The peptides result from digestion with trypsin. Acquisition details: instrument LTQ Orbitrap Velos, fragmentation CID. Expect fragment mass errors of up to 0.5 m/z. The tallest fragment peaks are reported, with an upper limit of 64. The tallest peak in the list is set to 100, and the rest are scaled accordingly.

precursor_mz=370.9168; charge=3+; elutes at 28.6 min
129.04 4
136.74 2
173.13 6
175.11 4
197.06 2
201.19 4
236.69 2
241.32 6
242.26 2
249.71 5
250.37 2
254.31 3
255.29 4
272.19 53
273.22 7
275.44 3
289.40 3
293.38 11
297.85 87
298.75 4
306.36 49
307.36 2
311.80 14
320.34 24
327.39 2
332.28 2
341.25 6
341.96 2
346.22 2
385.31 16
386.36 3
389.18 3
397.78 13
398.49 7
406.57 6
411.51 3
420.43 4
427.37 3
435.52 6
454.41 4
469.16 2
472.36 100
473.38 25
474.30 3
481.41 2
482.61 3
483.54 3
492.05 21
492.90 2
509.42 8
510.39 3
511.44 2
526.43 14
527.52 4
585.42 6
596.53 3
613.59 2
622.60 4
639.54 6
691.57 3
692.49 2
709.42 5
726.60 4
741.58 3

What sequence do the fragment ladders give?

Precursor: m/z 370.9168; charge: 3+; neutral mass: 1109.729 Da.

y ladder (C-terminus first), start = water + proton (19.018):
y1 175.11: +156.09 = R
y2 272.19: +97.08 = P
y3 385.31: +113.12 = L/I
y4 472.36: +87.05 = S
y5 585.42: +113.06 = L/I
y ion 741.58: +156.16 = possibly R, or G + V (order not shown)
From the final y ion to the full peptide (MH+): 369.16 = residues not identified by this step

b-ion ladder, read starting at the N-terminus, from a single proton (1.007):
b ion 427.37: +426.36 = residues not identified by this step
b ion 526.43: +99.06 = V
b ion 639.54: +113.11 = L/I
b ion 726.60: +87.06 = S
The gap from the last b ion to the whole peptide (MH+, less water) is 366.13, which corresponds to residues not identified by this step

Between the cleavages of b 427.37 and y 741.58, by the precursor mass: 57.21 = G

Combined: [369.16]GVLSLPR. These steps give only the mass of each gap. Mass does not tell L from I, so L stands for either.

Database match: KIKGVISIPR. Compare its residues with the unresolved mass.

369.16 Da is KIK, whose residues add up to 369.274.
Peptide mass: 1109.728 Da (calculated).

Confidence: 99%
Ions assigned: y1 (175.11) | y2 (272.19) | y5^2 (293.38) | b6^2 (320.34) | y3 (385.31) | y3 iso1 (386.36) | b8^2 (420.43) | b4 (427.37) | y8^2 (435.52) | y4 (472.36) | y4 iso1 (473.38) | y9^2 (492.05) | b5 (526.43) | b5 iso1 (527.52) | y5 (585.42) | b6 (639.54) | b7 (726.60) | y7 (741.58)